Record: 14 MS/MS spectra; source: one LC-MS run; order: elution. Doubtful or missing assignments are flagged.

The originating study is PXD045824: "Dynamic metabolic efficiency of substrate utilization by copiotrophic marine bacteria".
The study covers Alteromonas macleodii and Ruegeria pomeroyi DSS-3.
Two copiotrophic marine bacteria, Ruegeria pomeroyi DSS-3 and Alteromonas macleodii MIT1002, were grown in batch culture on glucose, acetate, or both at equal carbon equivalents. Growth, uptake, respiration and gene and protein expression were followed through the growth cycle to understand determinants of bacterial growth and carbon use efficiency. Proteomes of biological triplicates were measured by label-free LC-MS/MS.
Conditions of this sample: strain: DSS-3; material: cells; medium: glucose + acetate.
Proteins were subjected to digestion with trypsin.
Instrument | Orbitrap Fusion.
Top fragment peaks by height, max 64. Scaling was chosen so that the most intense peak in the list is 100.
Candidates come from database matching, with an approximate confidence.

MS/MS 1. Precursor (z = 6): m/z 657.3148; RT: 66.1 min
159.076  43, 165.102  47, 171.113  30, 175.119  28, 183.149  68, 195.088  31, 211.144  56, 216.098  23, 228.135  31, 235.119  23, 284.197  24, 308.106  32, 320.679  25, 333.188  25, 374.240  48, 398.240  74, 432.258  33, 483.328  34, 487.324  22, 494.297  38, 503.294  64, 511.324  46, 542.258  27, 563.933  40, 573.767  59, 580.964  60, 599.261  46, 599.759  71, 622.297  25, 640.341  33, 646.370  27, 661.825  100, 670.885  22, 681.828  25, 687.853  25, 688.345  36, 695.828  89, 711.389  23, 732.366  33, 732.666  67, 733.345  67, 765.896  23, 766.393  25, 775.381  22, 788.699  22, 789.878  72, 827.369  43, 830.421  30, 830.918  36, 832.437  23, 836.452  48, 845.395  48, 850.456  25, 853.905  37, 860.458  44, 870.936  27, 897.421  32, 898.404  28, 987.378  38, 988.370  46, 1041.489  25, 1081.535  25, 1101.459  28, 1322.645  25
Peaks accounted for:
- y1 +R, 175.119
- y3 +GT, 333.188
- y4 +V, 432.258
- y5 +A, 503.294
- y6^2+ +H, 320.679
- y7 +A, 711.389
- y13, 1322.645
- y13^2+, 661.825
- y17^2+, 870.936
- y17^3+, 580.964
- b2 +HG, 195.088
- b11^2+, 573.767
- b12^2+ +P, 622.297
- b13^2+ +F, 695.828
- b15^3+ +PH, 542.258
- b21^3+, 732.666
- b23^3+ +PA, 788.699
- b8-18, 845.395
- b16-17^2+, 853.905
- internal-AVG, 228.135
Top hit: HGESQPARPGEPFPHVDGQGDPALHPEGEAQAHAVGTR at M+3 - 0.75; alternatively HGESQPARPGEPFPHVDGQ(deam)GDPALHPEGEAQAHAVGTR at M+2 - 0.15
The 1 Da shift has two readings: isotope or deamidation.

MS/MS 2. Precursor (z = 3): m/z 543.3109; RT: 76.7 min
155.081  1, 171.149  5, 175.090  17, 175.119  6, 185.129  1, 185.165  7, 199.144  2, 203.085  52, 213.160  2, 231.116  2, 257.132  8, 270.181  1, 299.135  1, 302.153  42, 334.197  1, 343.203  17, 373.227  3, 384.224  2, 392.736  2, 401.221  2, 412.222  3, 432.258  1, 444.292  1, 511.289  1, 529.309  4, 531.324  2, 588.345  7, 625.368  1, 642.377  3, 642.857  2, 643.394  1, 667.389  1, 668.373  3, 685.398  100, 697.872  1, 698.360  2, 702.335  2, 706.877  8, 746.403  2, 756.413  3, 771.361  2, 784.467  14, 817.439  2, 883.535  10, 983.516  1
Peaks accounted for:
- y1 +R, 175.119
- y4 +SVA, 432.258
- y5 +P, 529.309
- y12^2+, 706.877
- y13^2+ +V, 756.413
- b2 +LV, 213.160
- b8, 983.516
- y6-17, 625.368
- y12-18^2+, 697.872
- y12-17^2+, 698.360
- a2, 185.165
Top hit: LVELQREDLPSVAR at M+3 - 0.80; alternatively something else - 0.20

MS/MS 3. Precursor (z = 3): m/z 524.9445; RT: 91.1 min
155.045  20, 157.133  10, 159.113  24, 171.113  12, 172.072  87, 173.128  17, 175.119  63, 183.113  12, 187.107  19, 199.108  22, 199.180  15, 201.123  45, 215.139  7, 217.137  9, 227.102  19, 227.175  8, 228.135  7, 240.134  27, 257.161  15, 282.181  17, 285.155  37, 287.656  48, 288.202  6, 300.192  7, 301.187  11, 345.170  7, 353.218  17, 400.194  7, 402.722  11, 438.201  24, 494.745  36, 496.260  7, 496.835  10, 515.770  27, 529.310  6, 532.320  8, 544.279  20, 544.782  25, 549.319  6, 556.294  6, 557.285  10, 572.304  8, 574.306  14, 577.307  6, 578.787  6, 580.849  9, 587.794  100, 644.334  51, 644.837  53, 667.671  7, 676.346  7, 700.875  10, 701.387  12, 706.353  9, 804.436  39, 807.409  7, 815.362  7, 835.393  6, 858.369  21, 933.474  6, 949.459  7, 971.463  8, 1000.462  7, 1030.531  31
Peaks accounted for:
- y1 +R, 175.119
- y5, 574.306
- y5^2+, 287.656
- y6^2+ +D, 345.170
- y8^2+ +GE, 438.201
- y9^2+ +L, 494.745
- y10^2+ +V, 544.279
- y11^2+ +S, 587.794
- y12^2+ +L, 644.334
- y13^2+ +L, 700.875
- b2 +GN, 172.072
- b3 +L, 285.155
- y5-18, 556.294
- y8-17, 858.369
- y11-18^2+, 578.787
- b2-17, 155.045
- a3, 257.161
- internal-SV-28, 159.113
- internal-LG, 171.113
- internal-LS-28, 173.128
- internal-LS-18, 183.113
- internal-SV, 187.107
- internal-LL-28, 199.180
- internal-LS, 201.123
- internal-LL, 227.175
- internal-NL, 228.135
- internal-LSV-18, 282.181
- internal-LSV, 300.192
- internal-DGAR, 400.194
- y10^2+ isotope, 544.782
- y12^2+ isotope, 644.837
Top hit: GNLLSVLGEDGARDR at M+1 - 0.99
Modifications: none | Monoisotopic mass: 1570.8063 Da | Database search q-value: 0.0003

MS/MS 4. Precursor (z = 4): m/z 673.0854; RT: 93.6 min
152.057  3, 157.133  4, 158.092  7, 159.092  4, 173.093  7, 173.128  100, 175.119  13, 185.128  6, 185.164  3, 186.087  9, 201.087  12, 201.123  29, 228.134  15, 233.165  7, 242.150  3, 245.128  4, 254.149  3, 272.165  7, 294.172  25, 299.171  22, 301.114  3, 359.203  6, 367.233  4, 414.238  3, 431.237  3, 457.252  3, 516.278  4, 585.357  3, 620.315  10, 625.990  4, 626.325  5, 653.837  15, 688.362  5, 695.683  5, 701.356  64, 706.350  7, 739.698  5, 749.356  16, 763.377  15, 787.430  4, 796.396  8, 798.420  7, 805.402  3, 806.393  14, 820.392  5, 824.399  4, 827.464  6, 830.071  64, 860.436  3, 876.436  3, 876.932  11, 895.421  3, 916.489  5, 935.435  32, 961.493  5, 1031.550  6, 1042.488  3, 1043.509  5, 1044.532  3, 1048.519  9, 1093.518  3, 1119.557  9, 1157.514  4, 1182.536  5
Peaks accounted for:
- y1 +R, 175.119
- y4 +GQA, 431.237
- y5^2+ +R, 294.172
- y11^2+, 653.837
- y14^2+ +GLD, 796.396
- y15^2+ +Q, 860.436
- y16^3+ +R, 625.990
- y18^3+ +PE, 701.356
- y19^3+ +D, 739.698
- y20^3+ +A, 763.377
- y21^3+ +E, 806.393
- y22^3+ +A, 830.071
- b2 +SI, 201.123
- y1-17, 158.092
- y7-17, 798.420
- b3-18, 254.149
- b19-18^2+, 1042.488
- a2, 173.128
- internal-IA-28, 157.133
- internal-AE-28, 173.093
- internal-IA, 185.128
- internal-QG, 186.087
- internal-AE, 201.087
- internal-QGL, 299.171
- y16^3+ isotope, 626.325
Top hit: SIAEADPERQGLDMNFVLDRGQAR at M+1 - 0.99
Modifications: none | Monoisotopic mass: 2687.3086 Da | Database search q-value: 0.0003

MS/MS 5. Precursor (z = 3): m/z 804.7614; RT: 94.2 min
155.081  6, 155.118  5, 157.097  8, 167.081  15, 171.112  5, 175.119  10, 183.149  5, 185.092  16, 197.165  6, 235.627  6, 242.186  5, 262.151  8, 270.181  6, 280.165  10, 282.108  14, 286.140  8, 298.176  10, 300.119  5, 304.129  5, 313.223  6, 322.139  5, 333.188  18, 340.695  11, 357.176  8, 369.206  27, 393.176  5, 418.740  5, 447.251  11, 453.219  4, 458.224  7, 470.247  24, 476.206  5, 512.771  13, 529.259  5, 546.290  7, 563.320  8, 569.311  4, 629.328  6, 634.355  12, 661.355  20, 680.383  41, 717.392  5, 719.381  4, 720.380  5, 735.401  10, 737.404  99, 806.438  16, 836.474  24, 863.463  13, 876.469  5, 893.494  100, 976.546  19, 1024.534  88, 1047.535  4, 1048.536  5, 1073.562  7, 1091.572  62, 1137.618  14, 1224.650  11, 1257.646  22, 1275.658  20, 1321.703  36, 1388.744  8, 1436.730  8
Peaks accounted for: -
Top hit: not identified

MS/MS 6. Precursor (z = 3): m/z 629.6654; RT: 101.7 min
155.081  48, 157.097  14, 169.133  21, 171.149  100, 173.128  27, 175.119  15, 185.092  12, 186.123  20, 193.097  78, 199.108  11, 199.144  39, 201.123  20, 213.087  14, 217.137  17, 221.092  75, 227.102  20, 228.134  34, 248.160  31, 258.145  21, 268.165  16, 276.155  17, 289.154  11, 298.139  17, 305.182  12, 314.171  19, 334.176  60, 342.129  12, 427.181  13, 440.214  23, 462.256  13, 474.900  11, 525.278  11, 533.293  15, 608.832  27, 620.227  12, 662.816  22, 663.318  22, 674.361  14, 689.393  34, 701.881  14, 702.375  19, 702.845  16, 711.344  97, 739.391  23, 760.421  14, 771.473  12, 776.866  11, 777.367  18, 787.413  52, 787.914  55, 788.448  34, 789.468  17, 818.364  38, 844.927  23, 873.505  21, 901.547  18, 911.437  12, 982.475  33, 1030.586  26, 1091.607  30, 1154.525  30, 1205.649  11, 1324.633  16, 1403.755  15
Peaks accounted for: -
Top hit: no confident match

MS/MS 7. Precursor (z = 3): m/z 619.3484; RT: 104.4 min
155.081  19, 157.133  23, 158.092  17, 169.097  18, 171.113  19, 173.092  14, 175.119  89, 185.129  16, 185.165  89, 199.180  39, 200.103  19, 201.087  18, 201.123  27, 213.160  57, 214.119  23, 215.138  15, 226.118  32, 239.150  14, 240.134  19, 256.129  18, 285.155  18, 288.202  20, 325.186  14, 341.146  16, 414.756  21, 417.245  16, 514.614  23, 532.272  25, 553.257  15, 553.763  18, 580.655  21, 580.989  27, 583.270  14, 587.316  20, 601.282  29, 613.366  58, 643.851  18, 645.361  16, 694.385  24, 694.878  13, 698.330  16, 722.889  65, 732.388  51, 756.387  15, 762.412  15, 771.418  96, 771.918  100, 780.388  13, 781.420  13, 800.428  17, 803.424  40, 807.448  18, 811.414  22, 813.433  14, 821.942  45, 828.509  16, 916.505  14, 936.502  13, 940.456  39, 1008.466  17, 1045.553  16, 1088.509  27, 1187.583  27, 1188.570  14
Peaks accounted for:
- y1 +R, 175.119
- y7, 828.509
- y7^2+, 414.756
- y10^2+ +TED, 587.316
- y11^2+ +L, 643.851
- y12^2+ +T, 694.385
- y13^2+ +G, 722.889
- y14^2+ +P, 771.418
- y14^3+, 514.614
- y15^2+ +T, 821.942
- b2 +LV, 213.160
- y1-17, 158.092
- y14-18^2+, 762.412
- y15-17^2+, 813.433
- a2, 185.165
- internal-TPG, 256.129
- y14^2+ isotope, 771.918
Top hit: LVTPGTLTEDALLEARR at M+1 - 0.99
Modifications: none | Monoisotopic mass: 1854.0211 Da | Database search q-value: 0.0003

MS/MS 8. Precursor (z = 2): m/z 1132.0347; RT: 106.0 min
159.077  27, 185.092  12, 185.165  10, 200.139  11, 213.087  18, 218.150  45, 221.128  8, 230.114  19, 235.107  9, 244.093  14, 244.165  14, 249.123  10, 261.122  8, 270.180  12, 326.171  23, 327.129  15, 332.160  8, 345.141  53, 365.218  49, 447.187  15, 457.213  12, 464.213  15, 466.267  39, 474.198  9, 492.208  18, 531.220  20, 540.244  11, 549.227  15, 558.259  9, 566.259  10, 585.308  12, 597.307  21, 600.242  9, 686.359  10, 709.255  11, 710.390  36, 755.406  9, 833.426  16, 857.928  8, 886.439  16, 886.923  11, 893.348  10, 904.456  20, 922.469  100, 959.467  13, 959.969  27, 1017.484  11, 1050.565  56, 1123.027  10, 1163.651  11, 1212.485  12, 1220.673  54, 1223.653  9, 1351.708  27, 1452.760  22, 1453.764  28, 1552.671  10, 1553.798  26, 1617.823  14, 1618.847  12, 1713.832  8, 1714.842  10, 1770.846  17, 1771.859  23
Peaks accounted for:
- y2 +AK, 218.150
- y3 +F, 365.218
- y4 +T, 466.267
- y5 +M, 597.307
- y6 +L, 710.390
- y8 +PD, 922.469
- y9 +K, 1050.565
- y10 +I, 1163.651
- y11 +G, 1220.673
- y12 +M, 1351.708
- y13 +T, 1452.760
- y14 +T, 1553.798
- y15 +C(cam), 1713.832
- y16 +G, 1770.846
- y17^2+ +F, 959.467
- b2 +TG, 159.077
- b3 +A, 230.114
- b4 +D, 345.141
- b5 +F, 492.208
- b6 +G, 549.227
- b7 +C(cam), 709.255
- b15, 1552.671
- y2-18, 200.139
- y8-18, 904.456
- b4-18, 327.129
- b5-18, 474.198
- b6-18, 531.220
- b9-18, 893.348
- a5, 464.213
- precursor-17^2+, 1123.027
- internal-PD-28, 185.092
- internal-PD, 213.087
- internal-TF-28, 221.128
- internal-GAD, 244.093
- internal-TF, 249.123
- internal-PDL, 326.171
- internal-PDLM, 457.213
- internal-PDLMT, 558.259
- y17^2+ isotope, 959.969
- y13 isotope, 1453.764
- y15 isotope, 1714.842
- y16 isotope, 1771.859
Top hit: TGADFGC(cam)TTMGIKPDLMTFAK at M+1 - 0.99
Modifications: carbamidomethylation on C7 | Monoisotopic mass: 2261.0530 Da | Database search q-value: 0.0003

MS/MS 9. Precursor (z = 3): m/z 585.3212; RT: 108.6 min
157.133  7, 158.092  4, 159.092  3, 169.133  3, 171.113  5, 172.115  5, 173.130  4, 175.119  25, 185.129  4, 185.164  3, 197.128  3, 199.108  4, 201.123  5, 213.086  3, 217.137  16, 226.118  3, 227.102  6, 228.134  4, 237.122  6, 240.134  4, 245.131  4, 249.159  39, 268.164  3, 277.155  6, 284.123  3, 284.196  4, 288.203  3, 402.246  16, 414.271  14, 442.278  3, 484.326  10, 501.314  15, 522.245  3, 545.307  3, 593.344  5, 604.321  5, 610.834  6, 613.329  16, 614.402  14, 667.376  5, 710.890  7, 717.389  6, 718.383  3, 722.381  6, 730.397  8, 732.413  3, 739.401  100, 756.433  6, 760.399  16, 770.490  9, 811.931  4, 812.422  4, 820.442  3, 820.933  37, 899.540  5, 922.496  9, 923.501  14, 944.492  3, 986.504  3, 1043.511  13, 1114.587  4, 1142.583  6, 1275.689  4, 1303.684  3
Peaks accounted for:
- y1 +R, 175.119
- y2 +I, 288.203
- y4 +PV, 484.326
- y7 +GNT, 756.433
- y11^2+, 610.834
- y12^2+ +I, 667.376
- y13^2+ +S, 710.890
- y14^2+ +G, 739.401
- y15^2+ +Y, 820.933
- b2 +LY, 277.155
- y1-17, 158.092
- y14-18^2+, 730.397
- y15-18^2+, 811.931
- y15-17^2+, 812.422
- a2, 249.159
- internal-PV-28, 169.133
- internal-TP-28, 171.113
- internal-SI-28, 173.130
- internal-PV, 197.128
- internal-TP, 199.108
- internal-SI, 201.123
Top hit: LYGSILETVGNTPVIR with a sodium ion in place of a proton (+21.982 Da) (unlocalised) - 0.90

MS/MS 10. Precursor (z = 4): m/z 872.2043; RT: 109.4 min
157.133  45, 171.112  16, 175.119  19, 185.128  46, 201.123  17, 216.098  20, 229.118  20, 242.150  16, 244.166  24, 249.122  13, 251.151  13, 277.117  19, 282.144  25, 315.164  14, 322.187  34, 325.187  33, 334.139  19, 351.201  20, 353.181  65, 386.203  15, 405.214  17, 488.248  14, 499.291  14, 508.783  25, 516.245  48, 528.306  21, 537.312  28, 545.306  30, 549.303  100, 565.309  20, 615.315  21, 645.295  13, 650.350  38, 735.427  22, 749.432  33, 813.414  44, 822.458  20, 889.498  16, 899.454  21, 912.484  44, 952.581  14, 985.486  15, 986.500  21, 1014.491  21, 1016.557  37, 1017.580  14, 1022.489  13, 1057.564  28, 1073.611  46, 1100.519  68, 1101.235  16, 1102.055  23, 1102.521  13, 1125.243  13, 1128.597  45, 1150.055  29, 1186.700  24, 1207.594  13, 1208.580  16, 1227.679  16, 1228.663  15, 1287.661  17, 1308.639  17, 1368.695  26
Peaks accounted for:
- y3 +GFK, 351.201
- y5 +PT, 549.303
- y6 +T, 650.350
- y7 +Y, 813.414
- y8 +V, 912.484
- y16^2+, 899.454
- y18^2+ +TE, 1014.491
- y20^2+ +GD, 1100.519
- y21^2+ +V, 1150.055
- y25^2+, 1368.695
- b2 +IA, 185.128
- b5 +TNV, 499.291
- b7 +LH, 749.432
- b10 +PLN, 1073.611
- b10^2+, 537.312
- b11 +I, 1186.700
- b10-18^2+, 528.306
- a2, 157.133
- internal-TN, 216.098
- internal-LH, 251.151
- internal-TNV, 315.164
- internal-PLN, 325.187
- internal-ATNV, 386.203
Top hit: IATNVLHPLNIVGDTEGC(cam)RLENGVVYTPTGFK at M+1 - 0.90
Modifications: carbamidomethylation on C18 | Monoisotopic mass: 3483.7820 Da | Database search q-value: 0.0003

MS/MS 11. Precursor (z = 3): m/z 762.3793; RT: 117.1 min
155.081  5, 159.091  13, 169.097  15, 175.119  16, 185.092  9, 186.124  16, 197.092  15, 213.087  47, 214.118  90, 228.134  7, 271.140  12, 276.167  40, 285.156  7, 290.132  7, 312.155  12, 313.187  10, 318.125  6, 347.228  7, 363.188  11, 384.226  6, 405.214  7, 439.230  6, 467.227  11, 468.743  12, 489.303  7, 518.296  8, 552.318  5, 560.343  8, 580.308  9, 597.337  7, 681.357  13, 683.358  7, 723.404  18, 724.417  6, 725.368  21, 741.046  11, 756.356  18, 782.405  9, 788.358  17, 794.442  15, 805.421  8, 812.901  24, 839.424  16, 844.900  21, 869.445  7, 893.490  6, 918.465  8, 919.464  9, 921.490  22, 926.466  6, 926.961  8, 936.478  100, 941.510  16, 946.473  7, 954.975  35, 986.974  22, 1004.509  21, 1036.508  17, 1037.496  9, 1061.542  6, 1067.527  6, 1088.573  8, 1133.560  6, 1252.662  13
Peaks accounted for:
- y1 +R, 175.119
- y2 +T, 276.167
- y3 +E, 405.214
- y4 +L, 518.296
- y5 +Y, 681.357
- y6 +T, 782.405
- y7 +G, 839.424
- y8 +P, 936.478
- y8^2+, 468.743
- y14^2+, 788.358
- y15^2+ +I, 844.900
- y18^2+ +GNI, 986.974
- y19^2+ +V, 1036.508
- b2 +VN, 214.118
- b3 +V, 313.187
- b6 +GNI, 597.337
- b11, 1088.573
- y8-18, 918.465
- y10-64, 1133.560
- y14-64^2+, 756.356
- y15-64^2+, 812.901
- y18-64^2+, 954.975
- y19-64^2+, 1004.509
- b2-17, 197.092
- b5-17, 467.227
- b6-17, 580.308
- a2, 186.124
- precursor-64^3+, 741.046
- internal-PG, 155.081
- internal-NI, 228.134
- internal-NVG, 271.140
- internal-GNI, 285.156
- internal-VGNI, 384.226
- y8-18 isotope, 919.464
Top hit: VNVGNIIGAVENM(ox)PGTYLETR + a sodium ion in place of a proton (+21.982 Da) (site open) - 0.90

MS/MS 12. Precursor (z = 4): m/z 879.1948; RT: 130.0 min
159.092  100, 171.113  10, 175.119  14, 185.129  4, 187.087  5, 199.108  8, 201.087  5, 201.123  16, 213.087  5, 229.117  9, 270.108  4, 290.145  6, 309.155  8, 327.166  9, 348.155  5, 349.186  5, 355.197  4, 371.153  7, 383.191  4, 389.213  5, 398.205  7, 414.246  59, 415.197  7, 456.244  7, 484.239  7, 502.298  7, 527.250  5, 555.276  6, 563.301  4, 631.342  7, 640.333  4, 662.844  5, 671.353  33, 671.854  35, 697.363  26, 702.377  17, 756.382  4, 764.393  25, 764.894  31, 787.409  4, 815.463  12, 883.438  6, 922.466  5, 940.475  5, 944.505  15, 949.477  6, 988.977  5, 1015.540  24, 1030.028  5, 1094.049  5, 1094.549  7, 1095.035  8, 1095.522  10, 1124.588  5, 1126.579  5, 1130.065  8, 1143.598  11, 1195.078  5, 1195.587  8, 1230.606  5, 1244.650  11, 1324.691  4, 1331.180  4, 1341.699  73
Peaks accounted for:
- y1 +R, 175.119
- y4 +PAA, 414.246
- y7 +PAD, 697.363
- y7^2+, 349.186
- y8 +W, 883.438
- y17^2+, 922.466
- y20^2+ +ETL, 1094.049
- b2 +TP, 199.108
- b4 +DG, 371.153
- b5 +I, 484.239
- b6 +A, 555.276
- b10, 940.475
- b12 +LA, 1124.588
- b23^2+, 1195.078
- b24^2+ +A, 1230.606
- a2, 171.113
- a5, 456.244
- internal-PDG, 270.108
- internal-PDGI, 383.191
- immonium W, 159.092
- y20^2+ isotope, 1094.549
- b23^2+ isotope, 1195.587
Top hit: TPDGIALGQSLAMAETLAERHPEAGLWPADPAAR at M+1 - 0.85; alternatively something else - 0.15
Modifications: none | Monoisotopic mass: 3511.7518 Da | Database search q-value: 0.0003

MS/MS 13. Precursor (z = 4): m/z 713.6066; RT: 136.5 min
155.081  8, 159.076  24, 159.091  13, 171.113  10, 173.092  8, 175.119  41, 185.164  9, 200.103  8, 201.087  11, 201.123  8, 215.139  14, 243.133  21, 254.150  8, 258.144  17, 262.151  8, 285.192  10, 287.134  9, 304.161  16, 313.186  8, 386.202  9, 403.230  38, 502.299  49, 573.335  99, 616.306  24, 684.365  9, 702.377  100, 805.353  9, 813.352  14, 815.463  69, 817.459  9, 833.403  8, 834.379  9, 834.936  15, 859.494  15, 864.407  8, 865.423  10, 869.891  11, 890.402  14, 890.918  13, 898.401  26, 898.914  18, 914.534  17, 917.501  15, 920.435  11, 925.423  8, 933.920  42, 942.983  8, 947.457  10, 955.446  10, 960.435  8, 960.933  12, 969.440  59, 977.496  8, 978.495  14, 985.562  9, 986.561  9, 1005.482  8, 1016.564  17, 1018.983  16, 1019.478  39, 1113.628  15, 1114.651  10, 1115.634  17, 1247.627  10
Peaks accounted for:
- y1 +R, 175.119
- y2 +E, 304.161
- y3 +V, 403.230
- y4 +V, 502.299
- y5 +A, 573.335
- y6 +E, 702.377
- y7 +L, 815.463
- y8 +V, 914.534
- y9 +A, 985.562
- y11 +GA, 1113.628
- y16^2+, 834.936
- y26^3+, 865.423
- b2 +TG, 159.076
- b3 +V, 258.144
- b17^2+, 813.352
- b18^2+ +L, 869.891
- b19^2+ +G, 898.401
- b20^2+ +A, 933.920
- b21^2+ +A, 969.440
- b22^2+ +V, 1018.983
- y2-17, 287.134
- y3-17, 386.202
- y6-18, 684.365
- b21-18^2+, 960.435
- b21-17^2+, 960.933
- internal-LG, 171.113
- internal-EA-28, 173.092
- internal-GAA, 200.103
- internal-EA, 201.087
- internal-LE-28, 215.139
- internal-LE, 243.133
- internal-LGAA, 313.186
- y9 isotope, 986.561
Top hit: TGVGSFGGSFANTPAHDLGAAVLEAVVER and a sodium ion in place of a proton (+21.982 Da), position not fixed by the fragments - 0.90

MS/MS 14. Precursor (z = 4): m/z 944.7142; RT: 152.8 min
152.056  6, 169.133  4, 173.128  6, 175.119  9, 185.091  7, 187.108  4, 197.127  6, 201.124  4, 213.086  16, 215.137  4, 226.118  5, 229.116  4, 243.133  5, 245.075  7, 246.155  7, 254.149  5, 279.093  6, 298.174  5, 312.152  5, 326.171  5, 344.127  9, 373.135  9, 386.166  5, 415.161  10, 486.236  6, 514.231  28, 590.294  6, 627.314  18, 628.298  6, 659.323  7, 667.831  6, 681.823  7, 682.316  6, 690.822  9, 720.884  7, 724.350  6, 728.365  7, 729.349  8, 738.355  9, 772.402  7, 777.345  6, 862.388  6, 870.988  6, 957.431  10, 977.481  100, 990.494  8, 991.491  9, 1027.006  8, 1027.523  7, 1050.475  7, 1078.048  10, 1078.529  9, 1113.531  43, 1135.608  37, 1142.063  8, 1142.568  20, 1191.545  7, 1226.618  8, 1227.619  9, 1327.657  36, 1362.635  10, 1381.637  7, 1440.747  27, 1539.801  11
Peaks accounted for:
- y1 +R, 175.119
- y2 +A, 246.155
- y5 +SQE, 590.294
- y8 +THE, 957.431
- y10 +GV, 1113.531
- y11 +L, 1226.618
- y12 +T, 1327.657
- y13 +I, 1440.747
- y13^2+, 720.884
- y14 +V, 1539.801
- y19^2+, 1027.006
- y21^2+ +ET, 1142.063
- b2 +DE, 245.075
- b3 +Q, 373.135
- b7, 777.345
- b9 +TV, 977.481
- b10 +T, 1078.529
- b14^2+, 690.822
- y4-17, 486.236
- b14-18, 1362.635
- b14-18^2+, 681.823
- b14-17^2+, 682.316
- b15-18^2+, 738.355
- internal-VP-28, 169.133
- internal-TV-28, 173.128
- internal-PD-28, 185.091
- internal-VP, 197.127
- internal-TV, 201.124
- internal-PD, 213.086
- internal-IT, 215.137
- internal-QP, 226.118
- internal-IE, 243.133
- internal-TVP, 298.174
- internal-PDM, 344.127
- internal-PDMA, 415.161
- internal-PDMAV, 514.231
- internal-PDMAVI, 627.314
- y21^2+ isotope, 1142.568
- y11 isotope, 1227.619
Top hit: DEQPGHITVTGSGTIETVPDMAVITLGVTHESQEAR - 0.90
Modifications: none | Monoisotopic mass: 3774.8370 Da | Mass error: -2.5 ppm | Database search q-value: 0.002